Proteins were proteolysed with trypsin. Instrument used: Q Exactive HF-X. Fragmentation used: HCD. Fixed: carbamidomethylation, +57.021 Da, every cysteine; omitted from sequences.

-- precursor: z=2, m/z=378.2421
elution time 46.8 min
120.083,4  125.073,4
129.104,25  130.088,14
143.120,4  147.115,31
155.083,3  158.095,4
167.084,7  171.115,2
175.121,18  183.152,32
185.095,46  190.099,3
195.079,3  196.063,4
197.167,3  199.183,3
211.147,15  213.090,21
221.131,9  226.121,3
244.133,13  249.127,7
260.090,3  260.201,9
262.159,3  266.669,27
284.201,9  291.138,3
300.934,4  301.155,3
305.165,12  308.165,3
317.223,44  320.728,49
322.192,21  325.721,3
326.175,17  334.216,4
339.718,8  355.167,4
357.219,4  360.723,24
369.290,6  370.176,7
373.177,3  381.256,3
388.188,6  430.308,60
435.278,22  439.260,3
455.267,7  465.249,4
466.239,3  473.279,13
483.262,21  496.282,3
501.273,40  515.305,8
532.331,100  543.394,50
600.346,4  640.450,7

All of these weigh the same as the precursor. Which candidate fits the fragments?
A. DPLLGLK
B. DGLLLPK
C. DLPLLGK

Answer A: DPLLGLK. b and y ions that find a matching peak: 11 for A, 3 for B and 7 for C.

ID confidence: 99%
Fragment matches: 129.10 (y1-H2O) | 130.09 (y1-NH3) | 147.12 (y1) | 185.10 (a2) | 195.08 (b2-H2O) | 213.09 (b2) | 260.20 (y2) | 284.20 (int(LLG)) | 308.17 (b3-H2O) | 317.22 (y3) | 320.73 (y6²⁺) | 326.18 (b3) | 381.26 (int(PLLG)) | 430.31 (y4) | 439.26 (b4) | 496.28 (b5) | 543.39 (y5) | 640.45 (y6)
Probably mixed in: KDGSIVPIFR, 3+, precursor 377.89. Ions: 175.12 (y1) | 244.13 (b2) | 301.16 (b3) | 322.19 (y2) | 388.19 (b4) | 435.28 (y3) | 501.27 (b5) | 532.33 (y4) | 600.35 (b6)